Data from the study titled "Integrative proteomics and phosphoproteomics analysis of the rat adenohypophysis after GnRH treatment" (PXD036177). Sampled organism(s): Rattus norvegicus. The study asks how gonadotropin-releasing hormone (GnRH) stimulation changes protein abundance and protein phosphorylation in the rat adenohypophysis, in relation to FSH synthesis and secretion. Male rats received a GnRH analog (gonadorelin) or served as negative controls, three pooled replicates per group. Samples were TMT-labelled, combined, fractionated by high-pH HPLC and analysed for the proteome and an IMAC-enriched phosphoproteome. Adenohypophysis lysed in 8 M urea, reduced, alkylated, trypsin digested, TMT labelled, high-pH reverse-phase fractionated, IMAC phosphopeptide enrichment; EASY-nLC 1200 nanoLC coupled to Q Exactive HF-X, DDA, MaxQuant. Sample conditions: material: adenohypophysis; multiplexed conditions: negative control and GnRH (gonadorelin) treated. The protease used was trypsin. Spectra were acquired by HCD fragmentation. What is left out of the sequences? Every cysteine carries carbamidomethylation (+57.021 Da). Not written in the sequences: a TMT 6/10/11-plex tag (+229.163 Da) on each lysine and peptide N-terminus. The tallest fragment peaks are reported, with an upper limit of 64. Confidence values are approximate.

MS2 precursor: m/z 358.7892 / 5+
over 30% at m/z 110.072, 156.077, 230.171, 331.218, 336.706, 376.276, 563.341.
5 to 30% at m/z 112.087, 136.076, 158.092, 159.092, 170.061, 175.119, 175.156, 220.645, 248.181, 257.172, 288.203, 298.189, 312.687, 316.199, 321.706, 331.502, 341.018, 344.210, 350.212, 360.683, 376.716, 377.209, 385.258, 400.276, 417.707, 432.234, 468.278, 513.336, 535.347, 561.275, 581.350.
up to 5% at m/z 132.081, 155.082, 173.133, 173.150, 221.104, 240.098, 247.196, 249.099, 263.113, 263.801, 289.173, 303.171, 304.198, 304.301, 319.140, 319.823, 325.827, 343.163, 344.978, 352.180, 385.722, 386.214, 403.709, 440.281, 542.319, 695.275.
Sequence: THHDNWQEHK
Certainty: secure, 99%
Modified residues: only the fixed ones
Elemental formula: C73[13C]8H118N22[15N]2O22
Matched intensity: 49%
Bond coverage: 8 of 9
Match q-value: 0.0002
Neutral mass: 1788.910 Da
Labelled peaks: 110.07 (immonium H); 159.09 (immonium W); 230.17 (tag ion); 257.17 (y2(2+)); 303.17 (b3(2+)); 312.69 (y3-18(2+)); 331.22 (b1); 360.68 (b4(2+)); 376.28 (y1); 376.72 (y4-18(2+)); 377.21 (y4-17(2+)); 385.72 (y4(2+)); 417.71 (b5(2+)); 440.28 (a2); 468.28 (b2); 513.34 (y2)